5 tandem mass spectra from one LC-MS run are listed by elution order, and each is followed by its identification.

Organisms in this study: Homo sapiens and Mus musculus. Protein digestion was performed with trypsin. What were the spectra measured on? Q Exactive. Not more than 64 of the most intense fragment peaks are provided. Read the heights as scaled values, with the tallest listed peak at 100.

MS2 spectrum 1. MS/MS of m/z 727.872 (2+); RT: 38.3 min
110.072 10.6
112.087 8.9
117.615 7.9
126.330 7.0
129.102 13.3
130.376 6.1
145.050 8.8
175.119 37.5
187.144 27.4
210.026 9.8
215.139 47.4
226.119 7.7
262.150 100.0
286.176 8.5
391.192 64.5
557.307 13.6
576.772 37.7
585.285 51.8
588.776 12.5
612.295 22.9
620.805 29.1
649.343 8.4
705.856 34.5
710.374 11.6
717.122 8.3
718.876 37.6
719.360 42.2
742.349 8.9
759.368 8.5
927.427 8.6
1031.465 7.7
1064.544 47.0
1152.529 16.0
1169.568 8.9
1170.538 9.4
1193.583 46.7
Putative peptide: TIAPQNAPRDESR
Est. probability: 99%
Mods: none
Calculated monoisotopic mass: 1453.7274 Da
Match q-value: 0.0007
Protein's organism: Homo sapiens
Order taken from the database: T1-I2, P4-A7, P8-D10
Matched peaks: y1 175.119, y2 262.150, y3 391.192, y6 759.368, y10 1169.568, y10^2+ 585.285, y11^2+ 620.805, b2 215.139, b3 286.176, b10 1064.544, b11 1193.583, y6-NH3 742.349, y8-NH3 927.427, y10-NH3 1152.529, y10-NH3^2+ 576.772, y11-NH3^2+ 612.295, a2 187.144, prec-NH3^2+ 719.360, internal PQ 226.119, Imm-R-NH3 112.087

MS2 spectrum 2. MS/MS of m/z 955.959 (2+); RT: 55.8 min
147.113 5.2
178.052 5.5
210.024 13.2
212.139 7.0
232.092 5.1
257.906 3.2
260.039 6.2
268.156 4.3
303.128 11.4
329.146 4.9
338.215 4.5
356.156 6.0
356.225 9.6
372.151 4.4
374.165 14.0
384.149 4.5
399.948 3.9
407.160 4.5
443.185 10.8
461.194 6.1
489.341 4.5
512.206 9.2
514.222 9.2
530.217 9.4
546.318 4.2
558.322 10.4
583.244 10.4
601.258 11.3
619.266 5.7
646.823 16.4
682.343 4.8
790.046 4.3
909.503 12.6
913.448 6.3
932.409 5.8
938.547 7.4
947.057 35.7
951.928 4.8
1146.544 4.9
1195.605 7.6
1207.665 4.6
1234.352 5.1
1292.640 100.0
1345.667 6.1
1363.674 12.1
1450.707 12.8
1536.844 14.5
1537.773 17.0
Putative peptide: SSGAASSAPGGGDGAEYKTLK
Est. probability: 99%
Mods: none
Calculated monoisotopic mass: 1909.9017 Da
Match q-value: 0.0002
Protein's organism: Homo sapiens
Order taken from the database: S1-G3, P9-D13, G14-Y17, K18-L20
Matched peaks: y1 147.113, y4 489.341, y8 909.503, y13 1292.640, y13^2+ 646.823, y14 1363.674, y14^2+ 682.343, y15 1450.707, b3 232.092, b4 303.128, b5 374.165, b6 461.194, b8 619.266, y14-H2O 1345.667, b5-H2O 356.156, b6-H2O 443.185, b7-H2O 530.217, b8-H2O 601.258, internal PGGGD 384.149

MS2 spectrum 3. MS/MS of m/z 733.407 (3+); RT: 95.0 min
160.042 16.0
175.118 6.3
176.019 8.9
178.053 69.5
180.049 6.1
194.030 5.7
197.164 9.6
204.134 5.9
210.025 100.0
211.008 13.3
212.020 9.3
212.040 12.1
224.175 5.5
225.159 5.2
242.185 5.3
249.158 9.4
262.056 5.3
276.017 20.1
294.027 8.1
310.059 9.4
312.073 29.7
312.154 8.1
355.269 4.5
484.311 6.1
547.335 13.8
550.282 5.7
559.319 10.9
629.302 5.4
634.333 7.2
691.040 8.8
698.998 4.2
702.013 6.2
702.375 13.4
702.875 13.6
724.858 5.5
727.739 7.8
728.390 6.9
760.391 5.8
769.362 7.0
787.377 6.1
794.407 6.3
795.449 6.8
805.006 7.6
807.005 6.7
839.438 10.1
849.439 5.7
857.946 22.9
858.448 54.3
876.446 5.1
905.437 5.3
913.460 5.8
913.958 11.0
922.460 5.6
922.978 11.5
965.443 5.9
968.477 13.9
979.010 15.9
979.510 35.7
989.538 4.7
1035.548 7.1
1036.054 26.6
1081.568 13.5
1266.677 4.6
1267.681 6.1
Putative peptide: KLLEPVDHGKIEYEPFRK
Est. probability: 99%
Mods: none
Calculated monoisotopic mass: 2197.1895 Da
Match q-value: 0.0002
Order taken from the database: P5-D7, Y13-E14, P15-K18
Matched peaks: y4 547.335, y6 839.438, y7 968.477, y8 1081.568, y10 1266.677, y11^2+ 702.375, y14^2+ 857.946, y15^2+ 922.460, y16^2+ 979.010, y17^2+ 1035.548, b2 242.185, b3 355.269, b4 484.311, b7 795.449, b9 989.538, b10^2+ 559.319, y14-NH3^2+ 849.439, y15-H2O^2+ 913.460, y15-NH3^2+ 913.958, b2-H2O 224.175, b2-NH3 225.159, internal PVD 312.154, y11^2+ iso1 702.875, y16^2+ iso1 979.510, y10 iso1 1267.681

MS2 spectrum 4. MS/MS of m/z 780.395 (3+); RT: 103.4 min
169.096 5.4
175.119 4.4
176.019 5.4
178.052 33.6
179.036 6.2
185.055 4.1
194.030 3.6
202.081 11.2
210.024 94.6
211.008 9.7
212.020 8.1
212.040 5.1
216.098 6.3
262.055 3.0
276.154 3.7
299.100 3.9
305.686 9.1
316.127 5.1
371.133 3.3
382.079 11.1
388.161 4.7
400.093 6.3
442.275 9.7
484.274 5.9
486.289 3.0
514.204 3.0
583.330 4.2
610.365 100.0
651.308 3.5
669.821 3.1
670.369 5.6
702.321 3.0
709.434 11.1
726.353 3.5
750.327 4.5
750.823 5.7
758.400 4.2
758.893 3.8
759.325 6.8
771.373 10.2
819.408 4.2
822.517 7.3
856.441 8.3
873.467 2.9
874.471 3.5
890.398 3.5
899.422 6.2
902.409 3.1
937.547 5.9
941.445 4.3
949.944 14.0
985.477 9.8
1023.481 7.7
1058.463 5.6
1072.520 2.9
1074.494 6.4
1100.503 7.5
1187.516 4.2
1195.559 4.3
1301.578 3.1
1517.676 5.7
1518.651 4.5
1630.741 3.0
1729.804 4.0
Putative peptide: LRANQSWEDSNTDLVPAPAVR
Est. probability: 99%
Mods: none
Calculated monoisotopic mass: 2338.1666 Da
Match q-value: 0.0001
Protein's organism: Homo sapiens
Order taken from the database: L1-Q5, S10-N11, P16-A17, P18-V20
Matched peaks: y1 175.119, y4 442.275, y6 610.365, y6^2+ 305.686, y7 709.434, y8 822.517, y9 937.547, b5 583.330, b6 670.369, b7 856.441, b8 985.477, b9 1100.503, b11 1301.578, b13 1517.676, b13^2+ 759.325, b14 1630.741, b15 1729.804, b13-H2O^2+ 750.327, b13-NH3^2+ 750.823, a9 1072.520

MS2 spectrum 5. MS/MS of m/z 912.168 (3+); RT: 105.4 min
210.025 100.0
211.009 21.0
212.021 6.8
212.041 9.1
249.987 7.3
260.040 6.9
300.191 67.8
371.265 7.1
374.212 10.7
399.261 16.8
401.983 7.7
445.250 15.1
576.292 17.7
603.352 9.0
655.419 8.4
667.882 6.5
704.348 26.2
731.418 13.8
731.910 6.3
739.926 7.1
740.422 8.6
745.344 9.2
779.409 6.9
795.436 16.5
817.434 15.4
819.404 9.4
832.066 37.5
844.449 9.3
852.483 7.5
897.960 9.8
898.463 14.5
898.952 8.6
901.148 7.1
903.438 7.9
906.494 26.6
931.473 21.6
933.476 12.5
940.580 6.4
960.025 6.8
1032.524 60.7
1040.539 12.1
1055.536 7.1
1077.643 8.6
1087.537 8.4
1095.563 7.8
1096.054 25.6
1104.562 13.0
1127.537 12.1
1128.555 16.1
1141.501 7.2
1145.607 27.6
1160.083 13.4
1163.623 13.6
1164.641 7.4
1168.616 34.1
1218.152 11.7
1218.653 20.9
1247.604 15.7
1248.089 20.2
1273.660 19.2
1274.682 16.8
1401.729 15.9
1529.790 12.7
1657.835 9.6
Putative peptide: SVLVKQTIAHQQQQLTNLQMAAQR
Est. probability: 99%
Mods: none
Calculated monoisotopic mass: 2733.4708 Da
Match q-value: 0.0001
Order taken from the database: S1-V2, T7-I8, A22-R24
Matched peaks: y3 374.212, y4 445.250, y5 576.292, y6 704.348, y7 817.434, y8 931.473, y9 1032.524, y10 1145.607, y11 1273.660, y12 1401.729, y13 1529.790, y14 1657.835, y15^2+ 897.960, y16^2+ 933.476, y18^2+ 1040.539, y19^2+ 1104.562, y20^2+ 1168.616, y21^2+ 1218.152, y22^2+ 1274.682, b3 300.191, b4 399.261, b6 655.419, b9 940.580, b10 1077.643, b11^2+ 603.352, b13^2+ 731.418, b14^2+ 795.436, y19-H2O^2+ 1095.563, y19-NH3^2+ 1096.054, y20-NH3^2+ 1160.083, a4 371.265, prec-NH3^3+ 906.494, y15^2+ iso1 898.463, y21^2+ iso1 1218.653